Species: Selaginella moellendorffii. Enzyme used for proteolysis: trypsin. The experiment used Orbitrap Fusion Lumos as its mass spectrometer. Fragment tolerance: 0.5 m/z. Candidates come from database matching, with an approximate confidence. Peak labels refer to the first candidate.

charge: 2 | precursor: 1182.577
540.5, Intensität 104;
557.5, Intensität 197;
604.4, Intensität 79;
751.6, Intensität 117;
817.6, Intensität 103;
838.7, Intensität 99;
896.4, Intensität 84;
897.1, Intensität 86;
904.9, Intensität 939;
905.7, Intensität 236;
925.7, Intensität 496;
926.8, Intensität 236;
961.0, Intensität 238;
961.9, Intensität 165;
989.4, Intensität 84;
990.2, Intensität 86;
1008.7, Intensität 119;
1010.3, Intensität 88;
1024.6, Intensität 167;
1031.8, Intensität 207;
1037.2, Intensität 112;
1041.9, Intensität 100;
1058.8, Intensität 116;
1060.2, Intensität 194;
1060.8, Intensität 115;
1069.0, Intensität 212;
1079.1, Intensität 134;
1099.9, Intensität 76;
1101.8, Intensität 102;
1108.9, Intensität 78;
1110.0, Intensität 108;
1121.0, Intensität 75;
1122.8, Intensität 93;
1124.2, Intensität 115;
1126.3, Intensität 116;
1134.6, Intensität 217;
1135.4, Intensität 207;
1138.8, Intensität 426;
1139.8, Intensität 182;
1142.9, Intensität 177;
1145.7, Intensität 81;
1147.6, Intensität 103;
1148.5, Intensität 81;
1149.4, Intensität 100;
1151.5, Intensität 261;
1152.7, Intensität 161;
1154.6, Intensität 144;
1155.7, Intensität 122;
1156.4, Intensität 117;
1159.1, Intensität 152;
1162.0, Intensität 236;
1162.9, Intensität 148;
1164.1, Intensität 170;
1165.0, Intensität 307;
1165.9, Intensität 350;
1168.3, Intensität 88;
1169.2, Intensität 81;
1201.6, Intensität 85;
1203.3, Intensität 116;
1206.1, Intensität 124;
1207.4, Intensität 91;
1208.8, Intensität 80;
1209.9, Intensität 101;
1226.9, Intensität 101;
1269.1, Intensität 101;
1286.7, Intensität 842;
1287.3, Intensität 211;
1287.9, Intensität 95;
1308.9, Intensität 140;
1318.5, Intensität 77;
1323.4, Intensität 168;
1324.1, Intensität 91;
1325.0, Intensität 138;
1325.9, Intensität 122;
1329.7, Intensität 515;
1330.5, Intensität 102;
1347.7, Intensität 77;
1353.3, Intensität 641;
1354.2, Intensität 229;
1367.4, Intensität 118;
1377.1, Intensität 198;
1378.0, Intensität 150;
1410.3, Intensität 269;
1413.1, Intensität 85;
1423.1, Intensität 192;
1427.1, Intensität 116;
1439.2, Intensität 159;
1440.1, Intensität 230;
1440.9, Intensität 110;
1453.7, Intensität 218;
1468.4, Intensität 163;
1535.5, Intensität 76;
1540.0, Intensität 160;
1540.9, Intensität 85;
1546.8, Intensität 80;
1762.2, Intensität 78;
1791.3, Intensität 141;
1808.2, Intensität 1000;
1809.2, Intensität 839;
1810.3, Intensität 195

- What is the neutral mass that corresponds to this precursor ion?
  Applying (m/z − 1.00728) × 2 yields 2363.139 Da.

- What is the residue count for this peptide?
  Peptide length = 21 residues.

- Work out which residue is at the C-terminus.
  It is lysine (K).

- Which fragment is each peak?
  604.4 y_5, 751.6 y_6 +F, 838.7 y_7 +S, 925.7 y_8 +S, 1138.8 y_10 +NV, 1325.0 y_11 +W, 1540.0 y_13 +TN, 1808.2 y_16 +PGN, 904.9 y_16^2, 1069.0 y_19^2 +TNL, 1126.3 y_20^2 +D, 557.5 b_5, 1226.9 b_11, 1440.1 b_13 +NV, 1121.0 y_10-H2O, 540.5 b_5-NH3, 1208.8 b_11-H2O, 1209.9 b_11-NH3, 1139.8 y_10+i, 1325.9 y_11+i, 1440.9 b_13+i, 1540.9 y_13+i, 1809.2 y_16+i

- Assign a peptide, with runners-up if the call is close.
  LDTNLPGNTNWNVSSFSQLEK [0.99]

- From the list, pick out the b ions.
  b5, b11 and b13.

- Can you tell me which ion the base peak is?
  m/z 1808.2 is labelled y_16, which refers to the last 16 residues (PGNTNWNVSSFSQLEK), charge 1+.

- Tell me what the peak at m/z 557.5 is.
  It is b_5 at m/z 557.5: the first 5 residues (LDTNL), charge 1+.

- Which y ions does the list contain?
  y5, y6, y7, y8, y10, y11, y13, y16, y19 and y20.